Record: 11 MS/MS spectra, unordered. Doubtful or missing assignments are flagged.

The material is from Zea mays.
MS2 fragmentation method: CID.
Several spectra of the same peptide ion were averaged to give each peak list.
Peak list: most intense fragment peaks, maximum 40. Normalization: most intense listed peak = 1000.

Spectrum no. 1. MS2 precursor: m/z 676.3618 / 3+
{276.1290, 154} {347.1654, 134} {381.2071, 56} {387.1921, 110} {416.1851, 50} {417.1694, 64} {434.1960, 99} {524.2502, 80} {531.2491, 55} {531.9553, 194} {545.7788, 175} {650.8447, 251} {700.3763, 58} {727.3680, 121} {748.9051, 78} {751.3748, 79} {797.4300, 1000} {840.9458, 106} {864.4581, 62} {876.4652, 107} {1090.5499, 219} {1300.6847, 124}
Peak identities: 387.1921 -> y3 | 524.2502 -> y4 | 751.3748 -> y6 | 864.4581 -> y7 | 1090.5499 -> y9 | 545.7788 -> y9^2 | 1300.6847 -> y11 | 650.8447 -> y11^2 | 700.3763 -> y12^2 | 748.9051 -> y13^2 | 797.4300 -> y14^2 | 840.9458 -> y15^2 | 876.4652 -> y16^2 | 276.1290 -> b2 | 347.1654 -> b3 | 434.1960 -> b4 | 531.2491 -> b5 | 727.3680 -> b7 | 416.1851 -> b4-H2O | 417.1694 -> b4-NH3 | 381.2071 -> internal SPPV
Best candidate: FQASPPVPLPELNLHPDR
Probability: 0.99
Runners-up: none
Mods: none | Residues the ladder does not order: F1-Q2, P8-L9, P10-E11, N13-L14, P16-R18

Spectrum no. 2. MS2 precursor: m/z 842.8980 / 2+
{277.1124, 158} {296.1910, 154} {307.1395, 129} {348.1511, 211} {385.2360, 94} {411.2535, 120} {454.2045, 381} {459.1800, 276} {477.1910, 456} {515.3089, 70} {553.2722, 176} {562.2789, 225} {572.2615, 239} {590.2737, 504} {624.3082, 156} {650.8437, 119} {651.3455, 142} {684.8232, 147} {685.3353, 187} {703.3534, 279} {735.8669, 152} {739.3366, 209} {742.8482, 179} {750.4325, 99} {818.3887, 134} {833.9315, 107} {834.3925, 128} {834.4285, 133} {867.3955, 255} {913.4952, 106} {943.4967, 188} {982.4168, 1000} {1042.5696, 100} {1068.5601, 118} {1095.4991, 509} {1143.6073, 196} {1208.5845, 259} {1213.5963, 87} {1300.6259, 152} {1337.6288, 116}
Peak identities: 307.1395 -> y2 | 454.2045 -> y3 | 553.2722 -> y4 | 624.3082 -> y5 | 739.3366 -> y6 | 867.3955 -> y7 | 982.4168 -> y8 | 1095.4991 -> y9 | 1208.5845 -> y10 | 1337.6288 -> y11 | 742.8482 -> y12^2 | 348.1511 -> b3 | 477.1910 -> b4 | 590.2737 -> b5 | 703.3534 -> b6 | 818.3887 -> b7 | 459.1800 -> b4-H2O | 572.2615 -> b5-H2O | 562.2789 -> a5 | 277.1124 -> internal FE
Best candidate: EAFELIDQDAVFC(cam)K
Probability: 0.99
Runners-up: none
Mods: carbamidomethylation on C13 | Residues the ladder does not order: E1-A2, C13-K14

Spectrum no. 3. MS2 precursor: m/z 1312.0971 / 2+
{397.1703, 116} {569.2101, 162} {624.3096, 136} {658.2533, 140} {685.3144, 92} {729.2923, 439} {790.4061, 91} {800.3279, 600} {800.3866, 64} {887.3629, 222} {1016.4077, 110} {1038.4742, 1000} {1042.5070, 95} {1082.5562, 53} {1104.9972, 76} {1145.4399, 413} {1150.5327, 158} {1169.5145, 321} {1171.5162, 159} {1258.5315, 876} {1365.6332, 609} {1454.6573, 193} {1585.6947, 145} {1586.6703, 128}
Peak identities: 397.1703 -> y4 | 1038.4742 -> y10 | 1169.5145 -> y11 | 1365.6332 -> y13 | 658.2533 -> b6 | 729.2923 -> b7 | 800.3279 -> b8 | 887.3629 -> b9 | 1016.4077 -> b10 | 1145.4399 -> b11 | 1258.5315 -> b12 | 1454.6573 -> b14 | 1585.6947 -> b15 | 569.2101 -> b5-H2O
Best candidate: EQEEAAAASEELPVMPWATSVASGY
Probability: 0.90
Runners-up: none
Mods: none | Organism: Zea mays | Residues the ladder does not order: E1-A6, P13-V14, P16-V21, A22-Y25

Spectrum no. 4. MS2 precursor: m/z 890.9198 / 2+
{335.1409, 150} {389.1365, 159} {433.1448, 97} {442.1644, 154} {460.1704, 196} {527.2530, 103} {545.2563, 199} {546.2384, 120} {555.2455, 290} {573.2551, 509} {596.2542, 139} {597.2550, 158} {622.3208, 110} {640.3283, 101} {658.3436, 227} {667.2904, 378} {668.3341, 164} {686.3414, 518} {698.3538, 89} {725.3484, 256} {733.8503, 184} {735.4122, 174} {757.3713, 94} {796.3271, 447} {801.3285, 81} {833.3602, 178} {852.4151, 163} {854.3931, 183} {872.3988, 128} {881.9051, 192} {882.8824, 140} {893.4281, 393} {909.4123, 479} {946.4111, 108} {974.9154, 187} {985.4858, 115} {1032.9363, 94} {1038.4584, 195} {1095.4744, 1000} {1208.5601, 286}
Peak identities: 596.2542 -> y5 | 667.2904 -> y6 | 796.3271 -> y7 | 909.4123 -> y8 | 1038.4584 -> y9 | 1095.4744 -> y10 | 1208.5601 -> y11 | 460.1704 -> b4 | 573.2551 -> b5 | 686.3414 -> b6 | 872.3988 -> b8 | 985.4858 -> b9 | 442.1644 -> b4-H2O | 555.2455 -> b5-H2O | 668.3341 -> b6-H2O | 725.3484 -> b7-H2O | 854.3931 -> b8-H2O | 545.2563 -> a5 | 658.3436 -> a6 | 881.9051 -> p-H2O^2
Best candidate: EWSGLIGELEAGGC(cam)FR
Probability: 0.99
Runners-up: none
Mods: carbamidomethylation on C14 | Residues the ladder does not order: E1-G4, G12-R16

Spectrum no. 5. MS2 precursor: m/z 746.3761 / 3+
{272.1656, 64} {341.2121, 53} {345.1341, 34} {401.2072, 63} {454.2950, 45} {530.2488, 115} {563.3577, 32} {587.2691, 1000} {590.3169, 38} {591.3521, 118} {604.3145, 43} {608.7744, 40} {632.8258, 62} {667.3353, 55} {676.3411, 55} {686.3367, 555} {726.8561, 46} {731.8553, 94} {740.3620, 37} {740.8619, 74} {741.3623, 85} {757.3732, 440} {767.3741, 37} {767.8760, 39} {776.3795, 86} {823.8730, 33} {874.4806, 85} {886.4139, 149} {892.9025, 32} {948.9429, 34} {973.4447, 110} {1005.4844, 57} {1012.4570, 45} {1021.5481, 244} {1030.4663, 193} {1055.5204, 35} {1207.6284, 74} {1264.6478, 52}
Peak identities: 272.1656 -> y2 | 401.2072 -> y3 | 530.2488 -> y4 | 587.2691 -> y5 | 686.3367 -> y6 | 757.3732 -> y7 | 886.4139 -> y8 | 973.4447 -> y9 | 1030.4663 -> y10 | 608.7744 -> y11^2 | 823.8730 -> y14^2 | 948.9429 -> y16^2 | 1005.4844 -> y17^2 | 341.2121 -> b4 | 454.2950 -> b5 | 591.3521 -> b6 | 874.4806 -> b8 | 1021.5481 -> b9 | 1207.6284 -> b10 | 604.3145 -> b10^2 | 1264.6478 -> b11 | 632.8258 -> b11^2 | 676.3411 -> b12^2 | 740.8619 -> b13^2 | 776.3795 -> b14^2 | 1012.4570 -> y10-H2O | 667.3353 -> b12-H2O^2 | 731.8553 -> b13-H2O^2 | 767.3741 -> b14-H2O^2 | 563.3577 -> a6 | 740.3620 -> p-H2O^3 | 345.1341 -> internal GSEA | 741.3623 -> b13^2 13C | 767.8760 -> b14-H2O^2 13C
Best candidate: GAVLIHPWFWGSEAVGEEPR
Probability: 0.99
Runners-up: none
Mods: none | Residues the ladder does not order: G1-V3, P7-W8, P19-R20

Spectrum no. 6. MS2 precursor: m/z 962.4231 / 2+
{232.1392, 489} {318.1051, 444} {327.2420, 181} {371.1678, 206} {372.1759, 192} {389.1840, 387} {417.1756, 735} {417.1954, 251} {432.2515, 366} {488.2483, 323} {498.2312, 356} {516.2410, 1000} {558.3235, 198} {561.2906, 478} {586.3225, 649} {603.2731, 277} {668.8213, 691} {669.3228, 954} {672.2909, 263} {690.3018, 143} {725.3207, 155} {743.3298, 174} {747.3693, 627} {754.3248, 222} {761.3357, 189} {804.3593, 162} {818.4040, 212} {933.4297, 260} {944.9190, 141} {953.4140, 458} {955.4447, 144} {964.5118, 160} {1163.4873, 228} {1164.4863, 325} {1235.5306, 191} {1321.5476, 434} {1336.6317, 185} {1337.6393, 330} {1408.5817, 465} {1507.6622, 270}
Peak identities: 232.1392 -> y2 | 432.2515 -> y4 | 561.2906 -> y5 | 747.3693 -> y6 | 818.4040 -> y7 | 933.4297 -> y8 | 1163.4873 -> y10 | 1321.5476 -> y12 | 1408.5817 -> y13 | 1507.6622 -> y14 | 754.3248 -> y14^2 | 318.1051 -> b3 | 417.1756 -> b4 | 516.2410 -> b5 | 603.2731 -> b6 | 690.3018 -> b7 | 761.3357 -> b8 | 498.2312 -> b5-H2O | 672.2909 -> b7-H2O | 743.3298 -> b8-H2O | 389.1840 -> a4 | 488.2483 -> a5 | 953.4140 -> p-H2O^2 | 1164.4863 -> y10 13C
Best candidate: EGMVVSSADDDAWETVGR
Probability: 0.98
Runners-up: none
Mods: none | Residues the ladder does not order: E1-M3, T15-V16, G17-R18

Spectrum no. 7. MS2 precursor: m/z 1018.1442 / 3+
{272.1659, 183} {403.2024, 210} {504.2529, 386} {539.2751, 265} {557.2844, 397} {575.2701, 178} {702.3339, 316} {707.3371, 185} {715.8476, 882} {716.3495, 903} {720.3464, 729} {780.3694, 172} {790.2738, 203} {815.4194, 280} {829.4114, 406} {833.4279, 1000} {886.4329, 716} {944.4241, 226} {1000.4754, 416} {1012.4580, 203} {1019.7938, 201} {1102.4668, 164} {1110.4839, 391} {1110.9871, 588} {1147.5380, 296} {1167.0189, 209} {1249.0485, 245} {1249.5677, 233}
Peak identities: 272.1659 -> y2 | 403.2024 -> y3 | 504.2529 -> y4 | 829.4114 -> y7 | 886.4329 -> y8 | 1000.4754 -> y9 | 1147.5380 -> y10 | 715.8476 -> y13^2 | 780.3694 -> y14^2 | 1110.4839 -> y19^2 | 1167.0189 -> y20^2 | 557.2844 -> b6 | 720.3464 -> b7 | 833.4279 -> b8 | 707.3371 -> y13-NH3^2 | 539.2751 -> b6-H2O | 702.3339 -> b7-H2O | 815.4194 -> b8-H2O | 1012.4580 -> p-NH3^3 | 716.3495 -> y13^2 13C | 1110.9871 -> y19^2 13C
Best candidate: GSTPTLYIWNDMNEPSVFNGPEVTMPR
Probability: 0.90
Runners-up: none
Mods: none | Residues the ladder does not order: G1-L6, W9-N13, P15-V17, P21-V23, P26-R27

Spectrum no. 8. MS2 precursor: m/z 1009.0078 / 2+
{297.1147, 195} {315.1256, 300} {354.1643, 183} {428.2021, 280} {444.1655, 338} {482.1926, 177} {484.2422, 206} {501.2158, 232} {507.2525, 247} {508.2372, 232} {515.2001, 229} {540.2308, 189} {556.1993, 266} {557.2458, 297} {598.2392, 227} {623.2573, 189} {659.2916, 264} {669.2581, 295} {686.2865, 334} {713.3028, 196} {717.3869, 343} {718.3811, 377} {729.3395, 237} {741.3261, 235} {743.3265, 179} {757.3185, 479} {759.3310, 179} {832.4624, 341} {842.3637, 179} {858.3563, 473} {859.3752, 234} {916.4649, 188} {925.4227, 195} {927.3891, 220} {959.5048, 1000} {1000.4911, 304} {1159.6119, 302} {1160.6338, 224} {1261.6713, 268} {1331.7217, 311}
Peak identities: 717.3869 -> y7 | 959.5048 -> y9 | 1159.6119 -> y11 | 1331.7217 -> y13 | 916.4649 -> y17^2 | 315.1256 -> b3 | 444.1655 -> b4 | 557.2458 -> b5 | 686.2865 -> b6 | 757.3185 -> b7 | 858.3563 -> b8 | 297.1147 -> b3-H2O | 540.2308 -> b5-NH3 | 669.2581 -> b6-NH3 | 927.3891 -> b9-H2O | 729.3395 -> a7 | 1000.4911 -> p-NH3^2 | 501.2158 -> internal EELE | 1160.6338 -> y11 13C
Best candidate: GQEELEATSIELASIAEAR
Probability: 0.99
Runners-up: none
Mods: none | Residues the ladder does not order: G1-Q2, S9-I10, E11-L12, A13-R19

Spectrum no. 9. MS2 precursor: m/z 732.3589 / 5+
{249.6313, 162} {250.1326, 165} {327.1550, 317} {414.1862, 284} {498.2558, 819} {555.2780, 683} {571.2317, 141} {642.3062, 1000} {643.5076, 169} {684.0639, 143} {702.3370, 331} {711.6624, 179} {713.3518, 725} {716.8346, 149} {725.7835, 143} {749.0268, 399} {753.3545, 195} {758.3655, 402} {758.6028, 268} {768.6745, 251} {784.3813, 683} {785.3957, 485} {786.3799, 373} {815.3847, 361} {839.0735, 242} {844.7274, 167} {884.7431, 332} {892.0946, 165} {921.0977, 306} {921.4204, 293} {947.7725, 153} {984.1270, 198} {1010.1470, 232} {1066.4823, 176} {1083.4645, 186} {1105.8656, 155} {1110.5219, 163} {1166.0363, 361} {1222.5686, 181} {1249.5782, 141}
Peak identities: 498.2558 -> y4 | 249.6313 -> y4^2 | 555.2780 -> y5 | 642.3062 -> y6 | 713.3518 -> y7 | 784.3813 -> y8 | 749.0268 -> y21^3 | 1010.1470 -> y28^3 | 921.0977 -> b26^3 | 1222.5686 -> y13-NH3 | 327.1550 -> b4-H2O | 414.1862 -> b5-H2O | 785.3957 -> y8 13C | 921.4204 -> b26^3 13C
Best candidate: GLSSSPTPPLPNQHHHQNHNHTGDGLLAASGPEPR
Probability: 0.60
Runners-up: none

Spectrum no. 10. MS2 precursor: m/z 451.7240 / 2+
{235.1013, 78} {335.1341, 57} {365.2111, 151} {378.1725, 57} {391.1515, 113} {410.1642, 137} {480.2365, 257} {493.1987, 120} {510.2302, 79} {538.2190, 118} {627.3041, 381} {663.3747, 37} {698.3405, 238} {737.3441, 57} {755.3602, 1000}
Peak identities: 365.2111 -> y3 | 480.2365 -> y4 | 627.3041 -> y5 | 698.3405 -> y6 | 755.3602 -> y7 | 538.2190 -> b5 | 737.3441 -> y7-H2O | 510.2302 -> a5 | 391.1515 -> internal GAFD | 410.1642 -> internal FDF
Best candidate: FGAFDFAK
Probability: 0.99
Runners-up: none
Mods: none | Residues the ladder does not order: F6-K8

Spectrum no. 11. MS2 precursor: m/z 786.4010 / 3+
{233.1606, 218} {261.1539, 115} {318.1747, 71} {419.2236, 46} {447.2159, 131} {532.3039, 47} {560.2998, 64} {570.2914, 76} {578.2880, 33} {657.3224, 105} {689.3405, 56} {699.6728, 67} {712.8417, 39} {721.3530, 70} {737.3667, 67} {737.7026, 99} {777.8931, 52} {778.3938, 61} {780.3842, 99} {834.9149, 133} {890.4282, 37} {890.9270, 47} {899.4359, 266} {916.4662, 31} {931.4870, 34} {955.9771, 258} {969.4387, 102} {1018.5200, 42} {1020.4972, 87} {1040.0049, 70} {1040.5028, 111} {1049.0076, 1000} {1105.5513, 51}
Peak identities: 570.2914 -> y6 | 931.4870 -> y9 | 1018.5200 -> y10 | 578.2880 -> y11^2 | 657.3224 -> y13^2 | 721.3530 -> y14^2 | 777.8931 -> y15^2 | 834.9149 -> y16^2 | 899.4359 -> y17^2 | 955.9771 -> y18^2 | 1020.4972 -> y19^2 | 1049.0076 -> y20^2 | 699.6728 -> y20^3 | 1105.5513 -> y21^2 | 737.3667 -> y21^3 | 261.1539 -> b2 | 318.1747 -> b3 | 447.2159 -> b4 | 560.2998 -> b5 | 689.3405 -> b6 | 916.4662 -> b8 | 712.8417 -> y14-NH3^2 | 890.4282 -> y17-H2O^2 | 890.9270 -> y17-NH3^2 | 1040.0049 -> y20-H2O^2 | 1040.5028 -> y20-NH3^2 | 233.1606 -> a2 | 419.2236 -> a4 | 532.3039 -> a5 | 780.3842 -> p-H2O^3 | 737.7026 -> y21^3 13C | 778.3938 -> y15^2 13C
Best candidate: FIGELENLQGTHSFTIHTGAGK
Probability: 0.99
Runners-up: none
Mods: none | Residues the ladder does not order: G10-T11, F14-I16, H17-K22